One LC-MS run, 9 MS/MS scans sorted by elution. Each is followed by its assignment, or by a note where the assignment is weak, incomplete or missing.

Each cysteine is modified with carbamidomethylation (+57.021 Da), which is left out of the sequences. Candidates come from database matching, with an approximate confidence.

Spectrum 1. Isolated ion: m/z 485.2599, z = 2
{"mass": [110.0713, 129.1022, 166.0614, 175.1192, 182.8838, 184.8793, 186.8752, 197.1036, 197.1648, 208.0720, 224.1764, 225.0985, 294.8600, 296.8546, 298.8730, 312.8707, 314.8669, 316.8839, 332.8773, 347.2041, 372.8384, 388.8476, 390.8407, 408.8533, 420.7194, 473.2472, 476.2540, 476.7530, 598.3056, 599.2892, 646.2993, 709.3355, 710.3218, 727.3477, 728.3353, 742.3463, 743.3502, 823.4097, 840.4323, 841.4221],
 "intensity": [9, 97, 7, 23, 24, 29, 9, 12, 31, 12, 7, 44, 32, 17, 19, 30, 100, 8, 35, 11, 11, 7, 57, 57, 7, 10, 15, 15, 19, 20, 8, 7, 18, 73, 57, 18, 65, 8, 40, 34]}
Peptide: KIEN(+0.98)HTAR
Confidence: 50%
Competing matches: KIENHTAR isolated at M+1, probability 40%
The extra dalton could be deamidation or an isotope peak.
Peak annotations, taking the likeliest candidate: immonium H (110.0713) | y1 (175.1192) | b2-H2O (224.1764) | y3 (347.2041) | precursor-H2O++ (476.2540) | precursor-NH3++ (476.7530) | y5 (599.2892) | y6-H2O (710.3218) | y6 (728.3353) | y7-H2O (823.4097) | y7 (841.4221)

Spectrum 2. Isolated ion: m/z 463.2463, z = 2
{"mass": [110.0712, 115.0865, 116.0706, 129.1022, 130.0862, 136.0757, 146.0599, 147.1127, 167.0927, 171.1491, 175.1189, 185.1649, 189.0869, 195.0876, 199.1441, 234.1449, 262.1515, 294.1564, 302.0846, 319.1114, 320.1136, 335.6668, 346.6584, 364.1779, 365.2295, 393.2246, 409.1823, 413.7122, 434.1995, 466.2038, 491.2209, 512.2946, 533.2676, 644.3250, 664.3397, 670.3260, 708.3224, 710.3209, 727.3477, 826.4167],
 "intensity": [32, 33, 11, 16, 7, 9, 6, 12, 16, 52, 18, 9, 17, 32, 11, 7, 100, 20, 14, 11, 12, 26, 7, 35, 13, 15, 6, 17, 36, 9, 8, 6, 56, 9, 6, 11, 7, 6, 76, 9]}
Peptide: VVGHVGDSR
Confidence: 99%
Competing matches: n/a
Peak annotations: immonium H (110.0712) | internal-GH-CO (167.0927) | a2 (171.1491) | y1 (175.1189) | internal-GH (195.0876) | b2 (199.1441) | y2 (262.1515) | internal-VGH (294.1564) | y6++ (335.6668) | y7++ (364.1779) | a4 (365.2295) | b4 (393.2246) | internal-HVGD (409.1823) | y8++ (413.7122) | y4 (434.1995) | y5 (533.2676) | b7 (664.3397) | y6 (670.3260) | y7-NH3 (710.3209) | y7 (727.3477) | y8 (826.4167)

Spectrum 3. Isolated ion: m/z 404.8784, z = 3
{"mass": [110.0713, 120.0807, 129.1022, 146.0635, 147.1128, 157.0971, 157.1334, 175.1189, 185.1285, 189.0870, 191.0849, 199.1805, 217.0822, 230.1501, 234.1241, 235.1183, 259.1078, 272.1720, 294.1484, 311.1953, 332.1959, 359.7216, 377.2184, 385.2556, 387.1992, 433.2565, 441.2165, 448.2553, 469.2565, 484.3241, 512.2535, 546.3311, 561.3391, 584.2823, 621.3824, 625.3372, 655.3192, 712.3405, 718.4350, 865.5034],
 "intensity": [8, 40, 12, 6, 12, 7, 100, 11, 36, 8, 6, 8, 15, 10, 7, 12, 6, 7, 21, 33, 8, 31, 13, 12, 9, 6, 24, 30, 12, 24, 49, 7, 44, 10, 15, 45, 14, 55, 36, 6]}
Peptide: MSEFPHVLPR
Confidence: 99%
Competing matches: n/a
Peak annotations: immonium H (110.0713) | immonium F (120.0807) | y1 (175.1189) | a2 (191.0849) | y2 (272.1720) | y5++ (311.1953) | y6++ (359.7216) | y3 (385.2556) | y7++ (433.2565) | y4 (484.3241) | y5 (621.3824) | y6 (718.4350) | y7 (865.5034)

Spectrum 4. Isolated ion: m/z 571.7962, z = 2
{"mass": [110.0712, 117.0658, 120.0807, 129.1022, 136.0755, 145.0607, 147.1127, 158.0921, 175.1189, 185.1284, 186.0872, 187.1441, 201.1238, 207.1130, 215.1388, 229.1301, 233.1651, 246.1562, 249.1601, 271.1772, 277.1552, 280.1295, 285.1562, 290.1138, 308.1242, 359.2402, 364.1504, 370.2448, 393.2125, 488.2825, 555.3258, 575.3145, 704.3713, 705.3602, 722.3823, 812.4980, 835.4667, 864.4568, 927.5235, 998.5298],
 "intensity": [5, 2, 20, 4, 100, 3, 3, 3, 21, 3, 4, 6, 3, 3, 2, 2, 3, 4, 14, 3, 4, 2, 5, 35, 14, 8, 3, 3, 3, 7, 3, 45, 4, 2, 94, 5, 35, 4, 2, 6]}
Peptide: GSYLFSEIAR
Confidence: 99%
Competing matches: n/a
Peak annotations: a2 (117.0658) | immonium F (120.0807) | immonium Y (136.0755) | b2 (145.0607) | y1-NH3 (158.0921) | y1 (175.1189) | internal-IA (185.1284) | y2-NH3 (229.1301) | y2 (246.1562) | internal-YL-CO (249.1601) | internal-YL (277.1552) | a3 (280.1295) | b3-H2O (290.1138) | b3 (308.1242) | y3 (359.2402) | internal-FSE (364.1504) | y4 (488.2825) | y5 (575.3145) | y6-H2O (704.3713) | y6-NH3 (705.3602) | y6 (722.3823) | y7 (835.4667) | y8 (998.5298)

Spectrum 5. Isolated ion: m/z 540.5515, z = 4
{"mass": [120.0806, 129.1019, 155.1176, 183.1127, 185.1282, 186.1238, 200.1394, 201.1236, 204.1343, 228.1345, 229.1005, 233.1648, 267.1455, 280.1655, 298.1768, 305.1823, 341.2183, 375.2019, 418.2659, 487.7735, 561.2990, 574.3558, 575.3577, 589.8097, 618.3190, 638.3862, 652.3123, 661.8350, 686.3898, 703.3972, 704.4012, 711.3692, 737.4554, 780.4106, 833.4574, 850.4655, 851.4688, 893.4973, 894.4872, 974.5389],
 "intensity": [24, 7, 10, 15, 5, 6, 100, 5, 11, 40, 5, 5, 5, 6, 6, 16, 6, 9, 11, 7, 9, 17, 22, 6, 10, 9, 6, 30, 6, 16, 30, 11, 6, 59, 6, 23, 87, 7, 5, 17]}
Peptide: LNLPSIVVSGGPMLPGRHEGK isolated at M+1
Confidence: 99%
Competing matches: n/a
Peak annotations: y1-H2O (129.1019) | internal-SI-H2O (183.1127) | y2-H2O (186.1238) | a2 (200.1394) | internal-SI (201.1236) | y2 (204.1343) | b2 (228.1345) | internal-PM (229.1005) | internal-LPS-H2O (280.1655) | internal-LPS (298.1768) | b3 (341.2183) | y10++ (561.2990) | y11++ (589.8097) | y12++ (618.3190) | b6 (638.3862) | y13++ (661.8350) | y14++ (711.3692) | b7 (737.4554) | y7 (780.4106) | y8 (893.4973)

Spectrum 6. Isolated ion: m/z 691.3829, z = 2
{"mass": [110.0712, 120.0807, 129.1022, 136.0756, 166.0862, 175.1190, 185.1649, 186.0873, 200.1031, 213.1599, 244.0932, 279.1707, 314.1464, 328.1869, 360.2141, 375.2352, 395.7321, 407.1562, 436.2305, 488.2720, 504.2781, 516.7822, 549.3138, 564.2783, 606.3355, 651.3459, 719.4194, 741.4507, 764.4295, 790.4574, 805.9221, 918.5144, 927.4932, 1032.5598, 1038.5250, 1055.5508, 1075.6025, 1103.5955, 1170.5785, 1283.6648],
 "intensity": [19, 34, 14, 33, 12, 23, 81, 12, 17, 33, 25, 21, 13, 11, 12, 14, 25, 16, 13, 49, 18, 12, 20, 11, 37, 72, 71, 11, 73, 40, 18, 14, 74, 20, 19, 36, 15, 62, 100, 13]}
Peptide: HLNALGIAQGGAIF
Confidence: 99%
Competing matches: n/a
Peak annotations: immonium H (110.0712) | immonium F (120.0807) | y1 (166.0862) | internal-GGA (186.0873) | y2 (279.1707) | internal-AQGG (314.1464) | b7++ (360.2141) | b8++ (395.7321) | b4 (436.2305) | b10++ (488.2720) | b11++ (516.7822) | b5 (549.3138) | b6 (606.3355) | b7 (719.4194) | b8 (790.4574) | b9 (918.5144) | b11 (1032.5598) | a12 (1075.6025) | b12 (1103.5955)

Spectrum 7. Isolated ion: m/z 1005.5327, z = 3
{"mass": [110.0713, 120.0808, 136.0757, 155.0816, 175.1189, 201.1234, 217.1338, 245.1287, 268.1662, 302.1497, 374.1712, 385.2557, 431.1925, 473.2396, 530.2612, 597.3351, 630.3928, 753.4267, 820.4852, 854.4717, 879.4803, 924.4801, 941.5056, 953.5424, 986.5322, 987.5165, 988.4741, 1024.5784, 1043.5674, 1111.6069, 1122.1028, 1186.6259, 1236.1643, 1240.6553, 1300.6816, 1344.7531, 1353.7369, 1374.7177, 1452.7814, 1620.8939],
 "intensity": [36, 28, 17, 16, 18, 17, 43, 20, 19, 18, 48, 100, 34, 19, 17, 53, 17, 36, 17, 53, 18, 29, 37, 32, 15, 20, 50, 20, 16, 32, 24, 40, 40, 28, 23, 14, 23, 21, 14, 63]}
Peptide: IGPFEVESALAE(+14.02)HPAVLESAVTGVPDPIR
Confidence: 85%
Competing matches: n/a
Peak annotations: immonium H (110.0713) | immonium F (120.0808) | internal-GP (155.0816) | y1 (175.1189) | internal-VT (201.1234) | internal-PF-CO (217.1338) | internal-PF (245.1287) | b3 (268.1662) | internal-GPF (302.1497) | internal-PFE (374.1712) | y3 (385.2557) | internal-GPFE (431.1925) | internal-PFEV (473.2396) | y5 (597.3351) | y7 (753.4267) | y8 (854.4717) | y17++ (879.4803) | y9 (953.5424) | y19++ (986.5322) | y10 (1024.5784) | y11 (1111.6069) | y22++ (1122.1028) | y23++ (1186.6259) | y24++ (1236.1643) | y12 (1240.6553) | y25++ (1300.6816) | y13 (1353.7369) | y16 (1620.8939)

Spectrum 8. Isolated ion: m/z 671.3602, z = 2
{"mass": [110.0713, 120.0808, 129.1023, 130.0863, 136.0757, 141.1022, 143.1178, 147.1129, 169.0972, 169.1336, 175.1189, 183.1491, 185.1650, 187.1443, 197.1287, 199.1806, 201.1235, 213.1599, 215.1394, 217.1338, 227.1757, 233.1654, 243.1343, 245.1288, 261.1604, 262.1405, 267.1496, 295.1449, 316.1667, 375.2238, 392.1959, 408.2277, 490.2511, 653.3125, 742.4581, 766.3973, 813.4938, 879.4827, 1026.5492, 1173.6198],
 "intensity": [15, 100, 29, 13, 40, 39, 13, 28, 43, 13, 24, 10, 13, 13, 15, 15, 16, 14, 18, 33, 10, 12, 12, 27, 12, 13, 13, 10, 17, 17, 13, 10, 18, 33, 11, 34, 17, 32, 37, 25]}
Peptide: APFFLIYDLDK
Confidence: 99%
Competing matches: n/a
Peak annotations: immonium F (120.0808) | y1-H2O (129.1023) | y1-NH3 (130.0863) | immonium Y (136.0757) | a2 (141.1022) | y1 (147.1129) | b2 (169.0972) | internal-LI-CO (199.1806) | internal-PF-CO (217.1338) | internal-LI (227.1757) | internal-FL-CO (233.1654) | internal-PF (245.1288) | internal-FL (261.1604) | y2 (262.1405) | internal-FF-CO (267.1496) | internal-FF (295.1449) | b3 (316.1667) | y3 (375.2238) | internal-PFF (392.1959) | internal-FFL (408.2277) | y4 (490.2511) | y5 (653.3125) | y6 (766.3973) | y7 (879.4827) | y8 (1026.5492) | y9 (1173.6198)

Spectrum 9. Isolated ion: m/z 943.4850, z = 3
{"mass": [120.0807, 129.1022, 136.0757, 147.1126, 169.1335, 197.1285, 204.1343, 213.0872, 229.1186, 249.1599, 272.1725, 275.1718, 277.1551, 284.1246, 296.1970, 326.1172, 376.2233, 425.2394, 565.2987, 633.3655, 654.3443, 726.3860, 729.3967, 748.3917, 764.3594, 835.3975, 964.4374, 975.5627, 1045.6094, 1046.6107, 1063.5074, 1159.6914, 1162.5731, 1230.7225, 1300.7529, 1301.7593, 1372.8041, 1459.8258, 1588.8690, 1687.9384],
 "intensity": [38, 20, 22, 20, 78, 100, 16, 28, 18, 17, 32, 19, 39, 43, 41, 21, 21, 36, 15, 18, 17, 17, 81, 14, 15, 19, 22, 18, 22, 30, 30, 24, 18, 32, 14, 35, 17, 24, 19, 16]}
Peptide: IYVIDSN(+0.98)SATFGLGLLVVEAAEM(+15.99)AAAGK isolated at M+1
Confidence: 85%
Competing matches: n/a
Peak annotations: immonium F (120.0807) | y1-H2O (129.1022) | immonium Y (136.0757) | y1 (147.1126) | y2 (204.1343) | a2 (249.1599) | y3 (275.1718) | b2 (277.1551) | b3 (376.2233) | y8 (764.3594) | y9 (835.3975) | y10 (964.4374) | y11 (1063.5074) | y12 (1162.5731)

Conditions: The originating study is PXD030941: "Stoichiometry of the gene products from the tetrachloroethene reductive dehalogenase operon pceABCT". Sampled organism(s): Dehalobacter restrictus. The proteins were cleaved with trypsin. The mass spectrometer used was Orbitrap Exploris 480, with HCD as the fragmentation method.